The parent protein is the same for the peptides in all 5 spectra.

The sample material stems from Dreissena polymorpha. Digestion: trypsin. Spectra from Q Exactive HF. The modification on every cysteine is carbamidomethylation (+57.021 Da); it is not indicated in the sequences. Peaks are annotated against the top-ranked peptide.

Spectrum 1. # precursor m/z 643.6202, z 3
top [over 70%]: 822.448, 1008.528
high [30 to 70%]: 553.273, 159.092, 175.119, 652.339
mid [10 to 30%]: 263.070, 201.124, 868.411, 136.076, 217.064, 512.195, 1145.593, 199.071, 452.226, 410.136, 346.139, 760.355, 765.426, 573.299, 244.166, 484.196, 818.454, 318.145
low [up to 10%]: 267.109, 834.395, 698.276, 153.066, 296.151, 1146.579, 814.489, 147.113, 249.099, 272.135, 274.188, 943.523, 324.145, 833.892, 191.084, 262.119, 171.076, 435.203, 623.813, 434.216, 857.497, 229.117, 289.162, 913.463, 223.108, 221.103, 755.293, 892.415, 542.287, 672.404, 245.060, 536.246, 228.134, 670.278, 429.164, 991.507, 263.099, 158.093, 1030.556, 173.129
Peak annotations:
m/z 175.119: y1
m/z 289.162: y2
m/z 452.226: y3
m/z 553.273: y4
m/z 652.339: y5
m/z 765.426: y6
m/z 822.448: y7
m/z 1008.528: y8
m/z 1145.593: y9
m/z 573.299: y9++
m/z 760.355: y13++
m/z 833.892: y14++
m/z 263.070: b2
m/z 410.136: b3
m/z 158.093: y1-NH3
m/z 272.135: y2-NH3
m/z 434.216: y3-H2O
m/z 435.203: y3-NH3
m/z 536.246: y4-NH3
m/z 991.507: y8-NH3
m/z 199.071: b2-CH4SO
m/z 245.060: b2-H2O
m/z 346.139: b3-CH4SO
m/z 173.129: int. VT-CO
m/z 201.124: int. VT
m/z 249.099: int. EH-H2O
m/z 262.119: int. FGG
m/z 267.109: int. EH
m/z 296.151: int. HW-CO
m/z 324.145: int. HW
m/z 136.076: Imm-Y
m/z 159.092: Imm-W
m/z 834.395: y14++ iso1
Suggested sequence: M[Oxidation]DFGGMEHWGLVTYNR
Confidence: secure, 99%
Lower-ranked matches: none in contention

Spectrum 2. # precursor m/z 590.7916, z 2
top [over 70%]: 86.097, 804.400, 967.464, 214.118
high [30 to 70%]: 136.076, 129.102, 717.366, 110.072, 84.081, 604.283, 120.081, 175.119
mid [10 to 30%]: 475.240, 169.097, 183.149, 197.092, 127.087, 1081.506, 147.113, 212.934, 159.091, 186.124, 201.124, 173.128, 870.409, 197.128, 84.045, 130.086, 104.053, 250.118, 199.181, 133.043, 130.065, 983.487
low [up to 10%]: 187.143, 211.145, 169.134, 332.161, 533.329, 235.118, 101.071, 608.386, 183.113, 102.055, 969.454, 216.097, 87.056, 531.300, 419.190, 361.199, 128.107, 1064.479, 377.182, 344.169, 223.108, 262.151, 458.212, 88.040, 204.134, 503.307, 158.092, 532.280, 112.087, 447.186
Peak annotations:
m/z 175.119: y1
m/z 361.199: y2
m/z 475.240: y3
m/z 604.283: y4
m/z 717.366: y5
m/z 804.400: y6
m/z 967.464: y7
m/z 1081.506: y8
m/z 214.118: b2
m/z 377.182: b3
m/z 158.092: y1-NH3
m/z 344.169: y2-NH3
m/z 458.212: y3-NH3
m/z 1064.479: y8-NH3
m/z 197.092: b2-NH3
m/z 447.186: b4-NH3
m/z 186.124: a2
m/z 173.128: int. SL-CO
m/z 183.113: int. SL-H2O
m/z 201.124: int. SL
m/z 84.045: Imm-E-H2O
m/z 86.097: Imm-L/I
m/z 87.056: Imm-N
m/z 102.055: Imm-E
m/z 112.087: Imm-R-NH3
m/z 136.076: Imm-Y
m/z 159.091: Imm-W
Suggested sequence: VNYSLENWR
Confidence: secure, 99%
Lower-ranked matches: none in contention

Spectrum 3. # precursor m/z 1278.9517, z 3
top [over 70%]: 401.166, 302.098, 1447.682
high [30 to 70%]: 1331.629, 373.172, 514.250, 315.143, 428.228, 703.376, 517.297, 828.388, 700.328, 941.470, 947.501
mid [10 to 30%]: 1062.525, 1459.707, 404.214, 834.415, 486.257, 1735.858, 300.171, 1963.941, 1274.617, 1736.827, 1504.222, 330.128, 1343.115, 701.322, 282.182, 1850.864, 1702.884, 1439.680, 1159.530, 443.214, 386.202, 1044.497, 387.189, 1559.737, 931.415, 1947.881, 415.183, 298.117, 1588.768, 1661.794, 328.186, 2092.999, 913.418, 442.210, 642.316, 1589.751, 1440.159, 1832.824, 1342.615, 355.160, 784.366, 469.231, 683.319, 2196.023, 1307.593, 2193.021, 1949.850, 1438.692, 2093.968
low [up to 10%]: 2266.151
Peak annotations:
m/z 404.214: y3
m/z 517.297: y4
m/z 703.376: y5
m/z 834.415: y6
m/z 947.501: y7
m/z 1062.525: y8
m/z 1274.617: y10
m/z 1331.629: y11
m/z 1588.768: y13
m/z 1850.864: y15
m/z 1963.941: y16
m/z 2092.999: y17
m/z 1342.615: y23++
m/z 1447.682: y25++
m/z 1504.222: y26++
m/z 302.098: b3
m/z 401.166: b4
m/z 514.250: b5
m/z 700.328: b6
m/z 828.388: b7
m/z 941.470: b8
m/z 386.202: y3-H2O
m/z 387.189: y3-NH3
m/z 1559.737: y27-NH3++
m/z 373.172: a4
m/z 486.257: a5
m/z 282.182: int. PIA
m/z 300.171: int. IW
m/z 315.143: int. WQ
m/z 328.186: int. DVI
m/z 330.128: int. DDV
m/z 428.228: int. IWQ
m/z 442.210: int. PIAC
m/z 443.214: int. DDVI
m/z 1343.115: y23++ iso1
Suggested sequence: ADDVIWQIPIACTSATELDFEKGPDDIMWLQEK
Confidence: secure, 99%
Lower-ranked matches: none in contention

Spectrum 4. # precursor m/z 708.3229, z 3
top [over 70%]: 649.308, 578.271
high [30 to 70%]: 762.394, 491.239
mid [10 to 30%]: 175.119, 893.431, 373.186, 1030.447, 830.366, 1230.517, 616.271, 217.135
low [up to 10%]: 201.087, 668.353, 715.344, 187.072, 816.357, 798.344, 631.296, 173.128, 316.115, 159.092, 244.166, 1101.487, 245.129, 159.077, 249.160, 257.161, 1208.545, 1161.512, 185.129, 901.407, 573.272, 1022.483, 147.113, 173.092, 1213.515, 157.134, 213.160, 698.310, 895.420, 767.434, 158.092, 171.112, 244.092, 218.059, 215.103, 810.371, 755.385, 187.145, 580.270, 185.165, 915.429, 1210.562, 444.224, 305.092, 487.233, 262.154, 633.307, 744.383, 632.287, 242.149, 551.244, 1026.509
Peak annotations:
m/z 175.119: y1
m/z 491.239: y4
m/z 578.271: y5
m/z 649.308: y6
m/z 762.394: y7
m/z 893.431: y8
m/z 1022.483: y9
m/z 1208.545: y11
m/z 201.087: b2
m/z 573.272: b5
m/z 816.357: b7
m/z 915.429: b8
m/z 1030.447: b9
m/z 1101.487: b10
m/z 1230.517: b11
m/z 158.092: y1-NH3
m/z 257.161: y2-NH3
m/z 631.296: y6-H2O
m/z 632.287: y6-NH3
m/z 744.383: y7-H2O
m/z 373.186: y7-NH3++
m/z 798.344: b7-H2O
m/z 1213.515: b11-NH3
m/z 173.092: a2
m/z 157.134: int. LA-CO
m/z 159.077: int. AS
m/z 185.129: int. LA
m/z 187.072: int. DA
m/z 215.103: int. VD
m/z 217.135: int. PF-CO
m/z 218.059: int. GC
m/z 244.092: int. NE
m/z 245.129: int. PF
m/z 305.092: int. SGC
m/z 316.115: int. DAE
m/z 444.224: int. APFQ
m/z 487.233: int. PFQN
m/z 616.271: int. PFQNE
m/z 715.344: int. PFQNEV
Suggested sequence: EAPFQNEVDAEMLASGCVR
Confidence: secure, 99%
Lower-ranked matches: none in contention

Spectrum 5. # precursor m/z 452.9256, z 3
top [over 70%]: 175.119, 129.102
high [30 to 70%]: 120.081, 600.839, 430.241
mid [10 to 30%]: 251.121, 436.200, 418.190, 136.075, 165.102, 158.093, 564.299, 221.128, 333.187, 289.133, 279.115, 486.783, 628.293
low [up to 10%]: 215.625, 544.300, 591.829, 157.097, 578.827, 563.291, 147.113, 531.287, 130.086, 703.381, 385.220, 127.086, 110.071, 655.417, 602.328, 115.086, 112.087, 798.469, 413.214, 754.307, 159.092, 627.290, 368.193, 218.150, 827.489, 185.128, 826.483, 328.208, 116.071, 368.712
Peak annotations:
m/z 175.119: y1
m/z 333.187: y3
m/z 430.241: y4
m/z 215.625: y4++
m/z 531.287: y5
m/z 602.328: y6
m/z 486.783: y9++
m/z 544.300: y10++
m/z 600.839: y11++
m/z 157.097: b2
m/z 826.483: b8
m/z 591.829: b12++
m/z 158.093: y1-NH3
m/z 413.214: y4-NH3
m/z 129.102: a2
m/z 385.220: int. LDR
m/z 112.087: Imm-R-NH3
m/z 827.489: b8 iso1
Suggested sequence: GVLDRLTATPTGR
Confidence: secure, 99%
Lower-ranked matches: none in contention

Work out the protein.
Aminopeptidase (DPMN_193970, A0A9D3Y1E4).

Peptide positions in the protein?
MDFGGMEHWGLVTYNR (387-402), ADDVIWQIPIACTSATELDFEKGPDDIMWLQEK (615-647), VNYSLENWR (674-682), EAPFQNEVDAEMLASGCVR (847-865), GVLDRLTATPTGR (886-898).

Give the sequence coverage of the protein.
90/987 residues (9%).